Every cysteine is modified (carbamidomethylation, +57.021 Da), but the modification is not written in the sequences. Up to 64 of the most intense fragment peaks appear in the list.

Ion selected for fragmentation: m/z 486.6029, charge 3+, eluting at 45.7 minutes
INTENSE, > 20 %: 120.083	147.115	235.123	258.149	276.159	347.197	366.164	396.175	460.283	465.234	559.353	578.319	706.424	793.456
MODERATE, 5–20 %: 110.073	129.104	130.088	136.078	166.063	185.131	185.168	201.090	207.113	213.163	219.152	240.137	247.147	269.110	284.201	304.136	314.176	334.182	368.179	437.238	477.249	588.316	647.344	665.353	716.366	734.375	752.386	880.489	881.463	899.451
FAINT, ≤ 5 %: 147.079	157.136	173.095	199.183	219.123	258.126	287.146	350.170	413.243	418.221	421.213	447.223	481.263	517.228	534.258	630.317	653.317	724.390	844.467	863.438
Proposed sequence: PHMVLSSFVLAEK
Probability: 99%
Modified residues: none; Mass error: +8.3 ppm; Bonds covered: 11 of 12; From protein: Fatty acid synthase (FASN, P49327); Protein positions: 2102-2114; Measured neutral mass: 1456.787 Da
Explained peaks:
147.12: y1
276.16: y2
347.20: y3
460.28: y4
559.35: y5
706.42: y6
793.46: y7
880.49: y8
235.12: b2
366.16: b3
465.23: b4
578.32: b5
665.35: b6
752.39: b7
899.45: b8
129.10: y1-H2O
130.09: y1-NH3
258.15: y2-H2O
447.22: b4-H2O
647.34: b6-H2O
734.38: b7-H2O
437.24: a4
724.39: a7
157.14: internal-LA-CO
173.10: internal-AE-CO
185.13: internal-LA
185.17: internal-VL-CO
201.09: internal-AE
213.16: internal-VL
219.15: internal-FV-CO
247.15: internal-FV
269.11: internal-HM
284.20: internal-VLA
314.18: internal-LAE
334.18: internal-SFV
368.18: internal-HMV
413.24: internal-VLAE
421.21: internal-SSFV
481.26: internal-HMVL
110.07: imm(H)
120.08: imm(F)

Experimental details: Sample species: Homo sapiens. Fragmentation was carried out by HCD.